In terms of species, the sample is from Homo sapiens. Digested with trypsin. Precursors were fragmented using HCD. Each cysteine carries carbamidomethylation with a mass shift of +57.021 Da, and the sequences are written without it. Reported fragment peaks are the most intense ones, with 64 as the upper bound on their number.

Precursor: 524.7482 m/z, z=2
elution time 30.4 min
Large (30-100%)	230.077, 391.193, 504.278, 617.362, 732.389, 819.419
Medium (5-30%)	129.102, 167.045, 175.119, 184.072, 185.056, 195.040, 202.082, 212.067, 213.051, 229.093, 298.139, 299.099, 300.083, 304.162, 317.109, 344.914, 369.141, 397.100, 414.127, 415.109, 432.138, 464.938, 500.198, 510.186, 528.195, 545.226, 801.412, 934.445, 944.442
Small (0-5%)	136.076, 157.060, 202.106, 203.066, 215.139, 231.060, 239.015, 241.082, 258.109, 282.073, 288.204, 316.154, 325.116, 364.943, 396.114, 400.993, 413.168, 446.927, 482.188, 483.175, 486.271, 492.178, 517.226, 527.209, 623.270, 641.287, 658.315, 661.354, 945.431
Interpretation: NN(deam)SDLLSER
Conf.: favoured, 80%
Also possible: N(deam)NSDLLSER (outside chance, 15%)
Same sequence; the site is what is uncertain.
Marked peaks, assuming the first: 175.12 [y1], 304.16 [y2], 391.19 [y3], 504.28 [y4], 617.36 [y5], 732.39 [y6], 819.42 [y7], 934.45 [y8], 230.08 [b2], 317.11 [b3], 432.14 [b4], 545.23 [b5], 486.27 [y4-H2O], 801.41 [y7-H2O], 212.07 [b2-H2O], 213.05 [b2-NH3], 299.10 [b3-H2O], 300.08 [b3-NH3], 414.13 [b4-H2O], 415.11 [b4-NH3], 527.21 [b5-H2O], 528.20 [b5-NH3], 202.08 [a2], 517.23 [a5], 185.06 [internal N(deam)S-H2O], 203.07 [internal N(deam)S]